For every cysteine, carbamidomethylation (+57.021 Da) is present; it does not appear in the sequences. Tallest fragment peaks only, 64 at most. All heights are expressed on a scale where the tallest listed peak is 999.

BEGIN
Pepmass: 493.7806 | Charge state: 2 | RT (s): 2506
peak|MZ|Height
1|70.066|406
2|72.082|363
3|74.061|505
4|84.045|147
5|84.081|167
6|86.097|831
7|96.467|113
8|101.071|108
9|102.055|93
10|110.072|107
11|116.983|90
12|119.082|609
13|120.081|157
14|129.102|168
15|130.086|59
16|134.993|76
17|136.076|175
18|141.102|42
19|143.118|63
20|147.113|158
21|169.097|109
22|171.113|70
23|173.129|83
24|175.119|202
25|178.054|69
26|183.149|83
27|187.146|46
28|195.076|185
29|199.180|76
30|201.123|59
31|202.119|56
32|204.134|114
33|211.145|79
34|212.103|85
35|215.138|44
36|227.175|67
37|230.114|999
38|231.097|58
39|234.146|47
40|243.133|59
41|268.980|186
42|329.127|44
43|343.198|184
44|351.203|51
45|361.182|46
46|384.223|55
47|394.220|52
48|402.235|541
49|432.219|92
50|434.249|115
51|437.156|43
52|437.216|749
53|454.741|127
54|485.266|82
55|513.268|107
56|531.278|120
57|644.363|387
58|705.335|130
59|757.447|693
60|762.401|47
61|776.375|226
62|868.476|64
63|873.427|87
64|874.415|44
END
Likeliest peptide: TQLLEPTGK [99%]
Monoisotopic mass: 985.5444 Da
Mass error: +2.3 ppm
Backbone bonds with an ion: 6 of 8
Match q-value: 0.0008
Protein: 50S ribosome-binding GTPase (WBGene00305185, A0A8R1Z718)
Position in protein: 39-47
Species: Pristionchus pacificus
Neutral mass: 985.547 Da
Matched peaks: 147.113 -> y1+, 204.134 -> y2+, 402.235 -> y4+, 531.278 -> y5+, 644.363 -> y6+, 757.447 -> y7+, 230.114 -> b2+, 343.198 -> b3+, 129.102 -> y1-H2O+, 130.086 -> y1-NH3+, 384.223 -> y4-H2O+, 513.268 -> y5-H2O+, 868.476 -> y8-NH3+, 434.249 -> y8-H2O++, 212.103 -> b2-H2O+, 74.061 -> a1+, 202.119 -> a2+, 485.266 -> p-NH3++, 199.180 -> int(LL-CO), 215.138 -> int(LE-CO), 227.175 -> int(LL), 243.133 -> int(LE), 70.066 -> imm(P), 84.045 -> imm(E-H2O), 84.081 -> imm(K-NH3), 86.097 -> imm(L/I), 101.071 -> imm(Q), 102.055 -> imm(E)

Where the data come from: Organisms in this study: Caenorhabditis briggsae and Pristionchus pacificus. Protease used: trypsin. Instrument used: Q Exactive Plus. Fragmentation used: HCD.